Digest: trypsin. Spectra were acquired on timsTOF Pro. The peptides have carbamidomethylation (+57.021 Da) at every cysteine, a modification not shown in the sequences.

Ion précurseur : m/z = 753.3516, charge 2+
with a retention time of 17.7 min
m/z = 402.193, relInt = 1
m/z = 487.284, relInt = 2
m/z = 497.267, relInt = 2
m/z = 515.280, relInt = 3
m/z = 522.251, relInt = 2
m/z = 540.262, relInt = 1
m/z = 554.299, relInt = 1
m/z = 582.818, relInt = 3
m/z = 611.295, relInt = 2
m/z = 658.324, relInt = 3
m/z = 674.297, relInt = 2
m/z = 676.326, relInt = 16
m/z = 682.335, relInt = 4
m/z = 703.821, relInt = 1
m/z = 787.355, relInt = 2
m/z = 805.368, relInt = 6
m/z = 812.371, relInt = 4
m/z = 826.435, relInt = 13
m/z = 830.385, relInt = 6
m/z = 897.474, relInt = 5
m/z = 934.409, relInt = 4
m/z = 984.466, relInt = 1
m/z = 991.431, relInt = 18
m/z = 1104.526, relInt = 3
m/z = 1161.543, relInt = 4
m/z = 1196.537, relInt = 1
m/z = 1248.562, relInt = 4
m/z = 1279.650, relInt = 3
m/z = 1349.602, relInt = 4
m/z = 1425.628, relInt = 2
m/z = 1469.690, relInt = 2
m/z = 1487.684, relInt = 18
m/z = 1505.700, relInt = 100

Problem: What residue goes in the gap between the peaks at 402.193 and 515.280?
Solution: With a residue mass of 113.084, leucine or isoleucine (L/I) matches the gap of 113.087.

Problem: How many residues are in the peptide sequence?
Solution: A total of 15 residues.

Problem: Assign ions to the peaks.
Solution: y4 = 522.251, y6 +PG = 676.326, y7 +E = 805.368, y8 +E = 934.409, y9 +G = 991.431, y11 +GL = 1161.543, y12 +S = 1248.562, y13 +T = 1349.602, y14++ +G = 703.821, b5 = 402.193, b6 +L = 515.280, b9 +GEE = 830.385, b11 +PG = 984.466, b13 +PD = 1196.537, y7-H2O = 787.355, b6-H2O = 497.267, b9-H2O = 812.371, a6 = 487.284, p = 1505.700

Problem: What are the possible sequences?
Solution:
#1 VGTSGLGEEPGPDYK: 99%

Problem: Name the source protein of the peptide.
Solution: NAD(+) diphosphatase (PDIGIT_LOCUS2566, A0A9W4U452), residues 365 to 379.